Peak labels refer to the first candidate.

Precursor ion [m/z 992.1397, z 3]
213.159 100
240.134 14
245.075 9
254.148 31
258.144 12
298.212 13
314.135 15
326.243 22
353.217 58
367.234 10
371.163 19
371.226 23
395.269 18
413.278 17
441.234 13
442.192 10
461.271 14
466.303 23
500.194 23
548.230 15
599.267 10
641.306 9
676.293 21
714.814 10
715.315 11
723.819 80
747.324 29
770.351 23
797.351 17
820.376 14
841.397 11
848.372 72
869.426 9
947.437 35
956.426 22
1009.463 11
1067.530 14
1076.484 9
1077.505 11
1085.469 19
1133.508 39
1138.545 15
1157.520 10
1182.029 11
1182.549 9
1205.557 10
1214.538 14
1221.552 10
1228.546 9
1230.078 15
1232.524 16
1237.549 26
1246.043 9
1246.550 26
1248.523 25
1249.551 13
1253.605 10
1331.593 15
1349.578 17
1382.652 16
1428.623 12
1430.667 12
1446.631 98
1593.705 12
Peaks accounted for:
ion	m/z
y_13	1446.631
y_13++	723.819
y_7	848.372
y_10	1133.508
y_8	947.437
y_6	747.324
y_11	1248.523
int. PTDGE	500.194
y_5	676.293
b_4	395.269
y_14++	797.351
y_12	1349.578
int. PTD	314.135
y_4	548.230
b_3	298.212
int. PTIE	441.234
y_13-H2O	1428.623
y_14	1593.705
y_13-NH3++	715.315
y_13-H2O++	714.814
int. PTDGEV	599.267
y_9	1076.484
int. ED	245.075
Sequence: VVVPTIEEAEANEFPTDGEVTAQEEDR 90%
Modified residues: none
Molecular formula: C126H196N32O51
Calculated mass: 2973.3727 Da
Cleavages seen: 13 of 26
Measured neutral mass: 2973.397 Da
Termini: one end was not made by the enzyme
Residues the ladder does not order: T5-E13, E24-R27

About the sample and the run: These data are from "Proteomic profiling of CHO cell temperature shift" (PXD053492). Source species: Cricetulus griseus. The sample: strain: CHO-K1 (monoclonal antibody producing); material: cells; medium: SFM-II; treatment: temperature shift to 31 °C. The protein sample was treated with trypsin for digestion. Fragmentation: HCD; instrument: Orbitrap Eclipse.